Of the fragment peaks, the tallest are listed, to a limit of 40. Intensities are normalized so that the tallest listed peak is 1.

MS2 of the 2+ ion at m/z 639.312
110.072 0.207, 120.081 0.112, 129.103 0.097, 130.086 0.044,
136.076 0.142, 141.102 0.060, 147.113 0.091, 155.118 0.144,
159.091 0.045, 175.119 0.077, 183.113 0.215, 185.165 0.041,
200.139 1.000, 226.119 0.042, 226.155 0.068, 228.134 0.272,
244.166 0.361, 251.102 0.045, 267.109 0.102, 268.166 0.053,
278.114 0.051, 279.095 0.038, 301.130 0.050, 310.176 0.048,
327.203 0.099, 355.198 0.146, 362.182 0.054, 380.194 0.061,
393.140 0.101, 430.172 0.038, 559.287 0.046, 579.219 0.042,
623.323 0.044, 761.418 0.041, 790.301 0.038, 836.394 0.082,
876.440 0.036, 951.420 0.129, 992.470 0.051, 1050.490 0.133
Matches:
  NLVDYNWEPK	confident
Modifications: none
Calculated monoisotopic mass: 1276.6088 Da
Explained intensity: 70%
Bond coverage: 6 of 9
Observed mass: 1276.609 Da
Residues whose order the peaks leave open: N1-L2, Y5-N6, W7-E8
Ion assignments: a2 200.139, y2 244.166, b2 228.134, y3-H2O 355.198, imm(Y) 136.076, y8 1050.490, y7 951.420, internal DYN 393.140, b3 327.203, y1-H2O 129.103, y1 147.113, y6 836.394, y2-H2O 226.155, internal YN 278.114, internal NW 301.130, b3-NH3 310.176, y4 559.287, imm(W) 159.091, internal DY-CO 251.102, y1-NH3 130.086, internal DYNW 579.219, internal DY 279.095, internal NWE 430.172

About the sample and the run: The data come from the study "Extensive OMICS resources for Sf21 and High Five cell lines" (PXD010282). Organisms in this study: Spodoptera frugiperda and Trichoplusia ni. Sample conditions: strain: Sf21; material: cells; extract: tryptic peptides, high pH reversed-phase prefractionated; method: MaxQuant Andromeda peak list, HCD FTMS. Proteolysis was carried out with trypsin. Processing: isotope clusters collapsed and converted to charge 1; other peaks left as measured.